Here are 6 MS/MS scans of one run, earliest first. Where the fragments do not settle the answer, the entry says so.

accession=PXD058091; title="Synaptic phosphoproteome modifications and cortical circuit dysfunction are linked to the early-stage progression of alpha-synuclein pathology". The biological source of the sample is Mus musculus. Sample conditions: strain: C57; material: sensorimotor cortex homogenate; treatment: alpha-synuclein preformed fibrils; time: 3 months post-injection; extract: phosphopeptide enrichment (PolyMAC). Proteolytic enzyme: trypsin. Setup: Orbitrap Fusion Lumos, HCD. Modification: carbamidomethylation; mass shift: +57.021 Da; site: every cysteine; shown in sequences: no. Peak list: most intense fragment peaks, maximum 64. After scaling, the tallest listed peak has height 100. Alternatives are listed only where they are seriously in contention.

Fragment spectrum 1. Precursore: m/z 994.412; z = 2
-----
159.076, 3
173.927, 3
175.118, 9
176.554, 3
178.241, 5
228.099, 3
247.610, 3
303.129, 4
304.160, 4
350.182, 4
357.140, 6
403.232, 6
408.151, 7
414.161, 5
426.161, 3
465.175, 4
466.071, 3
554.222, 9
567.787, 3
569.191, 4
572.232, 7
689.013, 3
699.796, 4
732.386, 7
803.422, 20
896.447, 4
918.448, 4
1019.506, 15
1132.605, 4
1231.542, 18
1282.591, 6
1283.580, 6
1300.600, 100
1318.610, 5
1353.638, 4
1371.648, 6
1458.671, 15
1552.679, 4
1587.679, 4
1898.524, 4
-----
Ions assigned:
- y1+, 175.12
- y2+, 304.16
- y3+, 403.23
- y6+, 732.39
- y7+, 803.42
- y8+, 918.45
- y9+, 1019.51
- y12++, 699.80
- b4+, 303.13
- y12-H3PO4+, 1300.60
- y13-H3PO4+, 1371.65
- y14-H3PO4+, 1458.67
- b5-H2O+, 414.16
- b7-H2O+, 572.23
- internal GT, 159.08
Candidate sequences:
  GSGTESAPS(ph)DTDASLEVER | fairly high, 95%
PTMs: phosphorylation on S9
Formula: C75H123N22O39P
Calculated mass: 1986.8055 Da

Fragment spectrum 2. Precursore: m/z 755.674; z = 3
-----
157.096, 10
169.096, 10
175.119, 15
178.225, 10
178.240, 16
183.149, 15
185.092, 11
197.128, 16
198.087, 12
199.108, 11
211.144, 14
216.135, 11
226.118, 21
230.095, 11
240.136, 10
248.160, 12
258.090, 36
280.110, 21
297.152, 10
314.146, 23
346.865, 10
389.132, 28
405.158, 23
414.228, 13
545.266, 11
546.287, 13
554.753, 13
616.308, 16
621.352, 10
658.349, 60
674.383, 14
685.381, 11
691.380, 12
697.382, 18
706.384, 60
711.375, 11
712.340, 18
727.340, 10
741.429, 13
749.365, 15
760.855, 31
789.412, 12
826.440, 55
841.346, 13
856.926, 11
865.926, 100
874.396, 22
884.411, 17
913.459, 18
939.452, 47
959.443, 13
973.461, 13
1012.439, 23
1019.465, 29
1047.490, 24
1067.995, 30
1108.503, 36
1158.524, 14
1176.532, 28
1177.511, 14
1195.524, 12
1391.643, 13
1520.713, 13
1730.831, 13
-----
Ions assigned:
- y1+, 175.12
- y6+, 658.35
- y8+, 826.44
- y9+, 913.46
- y11+, 1177.51
- y13+, 1391.64
- b2+, 157.10
- b4+, 414.23
- b5+, 545.27
- b8+, 874.40
- b9+, 973.46
- y7-H2O+, 711.38
- b4-NH3++, 199.11
- b7-H2O+, 727.34
Candidate sequences:
  VGEKMEAEVDS(ph)PSPAPSLGER | medium, 80%
  VGEKMEAEVDSPS(ph)PAPSLGER | very low, 15%
Localization is not certain.

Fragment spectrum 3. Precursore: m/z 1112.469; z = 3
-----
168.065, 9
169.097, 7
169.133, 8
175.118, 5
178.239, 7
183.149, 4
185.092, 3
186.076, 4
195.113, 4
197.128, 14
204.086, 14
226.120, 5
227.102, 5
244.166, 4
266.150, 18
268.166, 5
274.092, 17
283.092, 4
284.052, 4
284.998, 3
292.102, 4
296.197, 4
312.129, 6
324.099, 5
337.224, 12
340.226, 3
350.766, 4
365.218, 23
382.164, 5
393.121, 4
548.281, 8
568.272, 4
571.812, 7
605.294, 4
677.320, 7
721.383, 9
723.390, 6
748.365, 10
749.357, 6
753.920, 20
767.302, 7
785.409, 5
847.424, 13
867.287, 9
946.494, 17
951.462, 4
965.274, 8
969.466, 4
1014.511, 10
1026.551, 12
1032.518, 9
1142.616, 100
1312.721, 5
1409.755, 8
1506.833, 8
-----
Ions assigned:
- y1+, 175.12
- y5+, 548.28
- y6+, 677.32
- y7+, 748.37
- y8+, 847.42
- y9+, 946.49
- y11+, 1142.62
- y11++, 571.81
- y13+, 1312.72
- y14+, 1409.76
- y15+, 1506.83
- y15++, 753.92
- b2+, 324.10
- b6+, 767.30
- b3-H2O+, 393.12
- internal PA, 169.10
- internal VP-CO, 169.13
- internal PP, 195.11
- internal VP, 197.13
- internal EP, 227.10
- internal PPA, 266.15
- internal PAV, 268.17
- internal VPV, 296.20
- internal PPAV, 365.22
Candidate sequences:
  CYSVQEPS(ph)EDS(ph)EEEPPAVPVVVAESQSAR | medium, 75%
  CYS(ph)VQEPSEDS(ph)EEEPPAVPVVVAESQSAR | very low, 5%
  CYS(ph)VQEPS(ph)EDSEEEPPAVPVVVAESQSAR | very low, 5%
Localization is not certain.

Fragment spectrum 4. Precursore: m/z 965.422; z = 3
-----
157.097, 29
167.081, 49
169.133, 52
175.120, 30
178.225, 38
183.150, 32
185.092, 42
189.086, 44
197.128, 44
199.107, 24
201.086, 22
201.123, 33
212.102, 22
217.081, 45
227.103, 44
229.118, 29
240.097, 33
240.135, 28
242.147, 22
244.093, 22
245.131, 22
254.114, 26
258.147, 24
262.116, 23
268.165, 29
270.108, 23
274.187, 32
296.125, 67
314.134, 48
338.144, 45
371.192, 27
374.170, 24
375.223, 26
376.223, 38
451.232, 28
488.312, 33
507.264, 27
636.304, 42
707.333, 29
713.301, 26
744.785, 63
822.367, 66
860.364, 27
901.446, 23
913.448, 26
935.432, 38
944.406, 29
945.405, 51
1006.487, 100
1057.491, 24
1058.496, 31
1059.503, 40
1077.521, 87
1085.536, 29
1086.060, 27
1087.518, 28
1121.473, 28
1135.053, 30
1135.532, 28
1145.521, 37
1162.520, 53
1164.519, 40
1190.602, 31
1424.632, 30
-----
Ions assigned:
- y3+, 376.22
- y4+, 507.26
- y5+, 636.30
- y6+, 707.33
- y7+, 822.37
- y9+, 1006.49
- y10+, 1077.52
- y11+, 1190.60
- b2+, 217.08
- b3+, 314.13
- y2-NH3+, 258.15
- y4-H2O++, 245.13
- y10-H2O+, 1059.50
- b3-H2O+, 296.13
- b17-H3PO4++, 860.36
- b22-NH3++, 1121.47
- b23-H3PO4++, 1145.52
- a2+, 189.09
- internal IEQ, 371.19
Candidate sequences:
  SEPSS(ph)PDHGSSAIEQDLAALDAEMTQK | very low, 35%
  SEPSSPDHGS(ph)SAIEQDLAALDAEMTQK | very low, 20%
  SEPSSPDHGSS(ph)AIEQDLAALDAEMTQK | very low, 20%
  SEPS(ph)SPDHGSSAIEQDLAALDAEMTQK | very low, 5%
Localization is not certain.

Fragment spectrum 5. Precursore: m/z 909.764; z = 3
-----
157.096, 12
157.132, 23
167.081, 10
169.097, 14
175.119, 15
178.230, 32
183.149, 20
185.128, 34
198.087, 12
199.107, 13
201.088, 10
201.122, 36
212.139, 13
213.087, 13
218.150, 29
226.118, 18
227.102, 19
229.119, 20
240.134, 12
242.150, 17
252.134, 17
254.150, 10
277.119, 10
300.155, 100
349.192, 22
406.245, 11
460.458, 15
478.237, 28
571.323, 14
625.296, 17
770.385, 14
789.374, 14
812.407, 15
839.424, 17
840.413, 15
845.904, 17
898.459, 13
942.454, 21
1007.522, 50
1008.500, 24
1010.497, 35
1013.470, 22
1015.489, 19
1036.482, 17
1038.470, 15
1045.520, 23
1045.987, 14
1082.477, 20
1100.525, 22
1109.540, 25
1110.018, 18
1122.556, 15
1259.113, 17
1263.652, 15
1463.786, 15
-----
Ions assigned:
- y2+, 218.15
- y3+, 349.19
- y4+, 478.24
- y5+, 625.30
- y7+, 839.42
- y9+, 1007.52
- y10+, 1122.56
- y18++, 1010.50
- b2+, 185.13
- b3+, 300.16
- y2-NH3+, 201.12
- a2+, 157.13
Candidate sequences:
  IADLQS(ph)PLFRGPDDDPATLFEMAK | fairly high, 90%
PTMs: phosphorylation on S6
Formula: C118H184N29O41PS
Calculated mass: 2726.2663 Da
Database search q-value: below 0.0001

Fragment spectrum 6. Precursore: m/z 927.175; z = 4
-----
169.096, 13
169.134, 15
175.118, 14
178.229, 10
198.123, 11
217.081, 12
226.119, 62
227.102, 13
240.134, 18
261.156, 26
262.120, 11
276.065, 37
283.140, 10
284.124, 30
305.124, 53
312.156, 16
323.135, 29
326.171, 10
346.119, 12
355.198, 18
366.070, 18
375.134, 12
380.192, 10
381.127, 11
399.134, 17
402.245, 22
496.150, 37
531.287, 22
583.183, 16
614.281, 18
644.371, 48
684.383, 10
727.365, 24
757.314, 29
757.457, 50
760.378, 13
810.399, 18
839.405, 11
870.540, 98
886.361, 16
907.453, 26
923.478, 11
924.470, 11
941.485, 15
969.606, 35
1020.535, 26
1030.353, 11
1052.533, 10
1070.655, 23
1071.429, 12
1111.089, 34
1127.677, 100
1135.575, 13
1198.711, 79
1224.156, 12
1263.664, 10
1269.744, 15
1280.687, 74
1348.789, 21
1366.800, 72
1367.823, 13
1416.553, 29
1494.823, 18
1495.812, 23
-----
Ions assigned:
- y2+, 261.16
- y10+, 1280.69
- y12+, 1494.82
- y19++, 1111.09
- b3+, 366.07
- y10-NH3+, 1263.66
- b4-H3PO4+, 399.13
Candidate sequences:
  (pyro)-QS(ph)SMDSEGNFNPQPVDTSNITIPEKLEYFINK | very low, 35%
  (pyro)-QSS(ph)MDSEGNFNPQPVDTSNITIPEKLEYFINK | very low, 25%
Localization is not certain.
Likely also present: DCVGPEVENACANPAAGTVILLENLR, 3+, precursor 928.12. Ions: y1+ 175.12, b2+ 276.07, b3+ 375.13, y3+ 402.25, y4+ 531.29, y5+ 644.37, b7+ 757.31, y6+ 757.46, y7+ 870.54, b8+ 886.36, y8+ 969.61, y9+ 1070.66, y10+ 1127.68, y11+ 1198.71, y13+ 1366.80, b13+ 1416.55